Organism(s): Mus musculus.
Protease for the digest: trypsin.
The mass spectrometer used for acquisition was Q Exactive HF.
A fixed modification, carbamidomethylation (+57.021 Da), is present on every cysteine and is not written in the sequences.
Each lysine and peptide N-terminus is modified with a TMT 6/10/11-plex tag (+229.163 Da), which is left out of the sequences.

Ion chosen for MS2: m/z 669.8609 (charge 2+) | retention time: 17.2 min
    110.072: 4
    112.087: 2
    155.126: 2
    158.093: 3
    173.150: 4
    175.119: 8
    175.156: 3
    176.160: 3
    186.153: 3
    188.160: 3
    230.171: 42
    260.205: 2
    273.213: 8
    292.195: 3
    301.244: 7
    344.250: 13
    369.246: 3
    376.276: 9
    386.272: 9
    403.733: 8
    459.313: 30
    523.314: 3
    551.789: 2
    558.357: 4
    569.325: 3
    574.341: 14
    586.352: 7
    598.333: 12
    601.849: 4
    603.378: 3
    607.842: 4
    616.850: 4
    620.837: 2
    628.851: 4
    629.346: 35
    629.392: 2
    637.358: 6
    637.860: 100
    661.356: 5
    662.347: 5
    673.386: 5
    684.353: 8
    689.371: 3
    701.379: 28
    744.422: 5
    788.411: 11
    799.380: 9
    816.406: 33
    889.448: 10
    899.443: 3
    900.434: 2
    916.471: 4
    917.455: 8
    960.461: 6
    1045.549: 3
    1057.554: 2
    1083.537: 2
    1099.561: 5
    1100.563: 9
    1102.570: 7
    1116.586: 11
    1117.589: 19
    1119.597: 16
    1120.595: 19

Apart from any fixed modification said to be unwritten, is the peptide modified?
Yes. The peptide carries the following: oxidation on M6.

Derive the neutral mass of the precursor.
With 1.00728 as the proton mass, (m/z − 1.00728) × 2 = 1337.707 Da.

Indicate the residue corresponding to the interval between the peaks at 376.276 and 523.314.
With a residue mass of 147.035, methionine (M) with oxidation matches the gap of 147.038.

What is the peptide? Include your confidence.
  RAEDDM[Oxidation]K (99%)

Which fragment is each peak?
376.276 is y(1), 523.314 is y(2), 386.272 is b(1), 586.352 is b(3), 701.379 is b(4), 816.406 is b(5), 459.313 is y(2)-CH4SO, 574.341 is y(3)-CH4SO, 689.371 is y(4)-CH4SO, 889.448 is y(6)-CH4SO, 569.325 is b(3)-NH3, 684.353 is b(4)-NH3, 799.380 is b(5)-NH3, 899.443 is b(6)-CH4SO, 558.357 is a(3), 673.386 is a(4), 788.411 is a(5), 637.860 is parent-CH4SO²⁺, 112.087 is immonium R-NH3, 230.171 is intact tag

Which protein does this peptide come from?
Troponin T, fast skeletal muscle (Tnnt3, Q9QZ47), residues 150 to 156.

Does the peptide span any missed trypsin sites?
Yes, 1: after R1.

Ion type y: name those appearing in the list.
y1 and y2.